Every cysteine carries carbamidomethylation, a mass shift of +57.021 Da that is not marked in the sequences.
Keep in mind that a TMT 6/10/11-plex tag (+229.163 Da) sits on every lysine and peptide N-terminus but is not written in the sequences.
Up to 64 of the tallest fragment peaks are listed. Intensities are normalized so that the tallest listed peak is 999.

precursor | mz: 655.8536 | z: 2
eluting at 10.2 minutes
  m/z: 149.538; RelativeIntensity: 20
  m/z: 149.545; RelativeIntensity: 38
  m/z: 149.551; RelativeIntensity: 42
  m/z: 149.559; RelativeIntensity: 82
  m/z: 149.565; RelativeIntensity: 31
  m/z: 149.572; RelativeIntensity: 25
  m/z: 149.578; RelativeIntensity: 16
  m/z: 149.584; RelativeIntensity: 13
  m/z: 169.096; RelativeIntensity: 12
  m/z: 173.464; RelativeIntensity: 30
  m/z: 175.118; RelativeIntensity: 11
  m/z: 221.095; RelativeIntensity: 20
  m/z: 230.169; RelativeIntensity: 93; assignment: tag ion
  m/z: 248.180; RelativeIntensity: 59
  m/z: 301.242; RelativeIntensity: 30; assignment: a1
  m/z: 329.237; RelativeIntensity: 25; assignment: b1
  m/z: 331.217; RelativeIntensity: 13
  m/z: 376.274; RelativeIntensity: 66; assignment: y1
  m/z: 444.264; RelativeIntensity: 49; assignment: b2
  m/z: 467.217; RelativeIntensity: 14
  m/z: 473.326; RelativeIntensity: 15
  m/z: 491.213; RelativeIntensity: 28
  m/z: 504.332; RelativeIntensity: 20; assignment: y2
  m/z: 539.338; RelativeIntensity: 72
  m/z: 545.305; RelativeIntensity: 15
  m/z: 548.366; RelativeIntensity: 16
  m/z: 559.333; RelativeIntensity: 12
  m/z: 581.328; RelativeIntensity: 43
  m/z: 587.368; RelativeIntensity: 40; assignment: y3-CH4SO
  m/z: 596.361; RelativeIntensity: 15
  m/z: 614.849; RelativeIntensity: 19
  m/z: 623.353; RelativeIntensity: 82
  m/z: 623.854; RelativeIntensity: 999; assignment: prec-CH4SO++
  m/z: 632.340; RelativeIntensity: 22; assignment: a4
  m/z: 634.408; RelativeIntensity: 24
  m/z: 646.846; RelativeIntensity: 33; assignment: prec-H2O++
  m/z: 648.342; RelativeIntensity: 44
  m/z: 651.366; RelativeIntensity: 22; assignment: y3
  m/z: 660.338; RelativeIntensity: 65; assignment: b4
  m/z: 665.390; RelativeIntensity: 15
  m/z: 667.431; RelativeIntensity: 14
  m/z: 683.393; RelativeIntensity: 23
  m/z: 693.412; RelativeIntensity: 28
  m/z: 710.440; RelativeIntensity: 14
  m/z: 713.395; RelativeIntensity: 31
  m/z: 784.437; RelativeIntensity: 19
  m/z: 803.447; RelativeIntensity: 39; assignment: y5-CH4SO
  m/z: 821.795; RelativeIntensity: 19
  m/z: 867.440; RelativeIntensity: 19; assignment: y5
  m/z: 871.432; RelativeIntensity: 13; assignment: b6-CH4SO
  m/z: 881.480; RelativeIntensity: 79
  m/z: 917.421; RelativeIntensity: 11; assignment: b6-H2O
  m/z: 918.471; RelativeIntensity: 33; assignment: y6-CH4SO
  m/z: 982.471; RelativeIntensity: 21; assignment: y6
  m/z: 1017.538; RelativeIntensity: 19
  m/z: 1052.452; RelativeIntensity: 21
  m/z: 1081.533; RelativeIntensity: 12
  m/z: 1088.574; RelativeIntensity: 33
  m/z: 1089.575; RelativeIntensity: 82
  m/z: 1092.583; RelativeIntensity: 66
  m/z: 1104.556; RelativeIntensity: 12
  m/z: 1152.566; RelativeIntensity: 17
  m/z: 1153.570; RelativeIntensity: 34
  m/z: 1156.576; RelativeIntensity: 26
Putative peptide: VDTDM(+15.99)QK
Chance of being right: 90%
Other candidates: -
Modified residues: oxidation on M5 | Calculated mass: 1309.6953 Da | Error: -2.1 ppm | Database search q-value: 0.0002 | Protein match: Uncharacterized protein (CTHT_0012340, G0S149) | Taxon: Chaetomium thermophilum | Measured neutral mass: 1309.693 Da | Residues whose order the peaks leave open: T3-D4

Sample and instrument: The analysed material came from Thermochaetoides thermophila. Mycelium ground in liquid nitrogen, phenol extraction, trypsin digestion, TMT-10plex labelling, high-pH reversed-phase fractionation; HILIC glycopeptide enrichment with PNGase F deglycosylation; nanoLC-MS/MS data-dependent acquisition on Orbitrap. Experimental condition: strain: CGMCC 3.17990; material: mycelium; medium: CCM medium; time: 3 days growth; temperature: 30, 50 and 55 °C mixed in one TMT set; fraction: 10. Cleaved with trypsin. MS instrument: Q Exactive Plus | fragmentation: HCD.